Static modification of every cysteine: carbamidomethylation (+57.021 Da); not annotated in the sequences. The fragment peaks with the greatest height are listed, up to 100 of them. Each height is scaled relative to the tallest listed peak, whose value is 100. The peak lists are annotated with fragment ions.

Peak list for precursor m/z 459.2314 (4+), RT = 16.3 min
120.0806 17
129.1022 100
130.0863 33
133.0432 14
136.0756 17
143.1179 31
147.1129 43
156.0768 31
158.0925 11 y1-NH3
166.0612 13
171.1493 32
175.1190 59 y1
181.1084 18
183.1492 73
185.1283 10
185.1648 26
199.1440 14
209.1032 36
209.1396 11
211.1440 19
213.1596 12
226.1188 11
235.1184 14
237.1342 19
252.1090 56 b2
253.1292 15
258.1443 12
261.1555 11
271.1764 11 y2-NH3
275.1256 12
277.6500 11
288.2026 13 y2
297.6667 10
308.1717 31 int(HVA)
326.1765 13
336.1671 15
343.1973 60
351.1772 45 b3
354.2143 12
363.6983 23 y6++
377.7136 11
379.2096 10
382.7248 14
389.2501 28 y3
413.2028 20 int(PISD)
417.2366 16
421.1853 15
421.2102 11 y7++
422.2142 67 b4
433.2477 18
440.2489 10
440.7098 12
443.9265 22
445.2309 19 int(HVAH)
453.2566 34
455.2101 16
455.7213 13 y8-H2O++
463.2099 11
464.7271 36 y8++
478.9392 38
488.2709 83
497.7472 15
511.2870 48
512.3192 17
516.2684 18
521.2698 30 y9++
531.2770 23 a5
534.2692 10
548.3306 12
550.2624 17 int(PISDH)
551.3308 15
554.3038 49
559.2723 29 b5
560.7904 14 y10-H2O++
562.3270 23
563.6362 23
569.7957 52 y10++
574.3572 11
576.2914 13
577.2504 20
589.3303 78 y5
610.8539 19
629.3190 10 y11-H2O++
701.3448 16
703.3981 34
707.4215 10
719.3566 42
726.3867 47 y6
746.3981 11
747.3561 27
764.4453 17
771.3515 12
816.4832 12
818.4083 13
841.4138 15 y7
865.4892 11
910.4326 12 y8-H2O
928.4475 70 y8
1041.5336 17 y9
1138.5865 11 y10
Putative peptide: [Carbamyl]-AHVAHHPISDHEATLR
P(correct): 0.99
Modifications: carbamylation on the N-terminus
Matched intensity: 36%
Cleavages seen: 13 of 15
Protein match: HLA class I histocompatibility antigen, alpha chain F (HLA-F, P30511)
Taxon: Homo sapiens
Order not shown by the fragments: A1-H2, E12-A13

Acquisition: Source species: Homo sapiens. Experimental condition: clinical group: histologically normal; time: adult; material: natural killer cells; extract: basic reversed-phase peptide fractionation; method: basic reversed-phase fractionation, LTQ Orbitrap Elite; fraction: 22. Digestion: trypsin. Peptides were fragmented with HCD.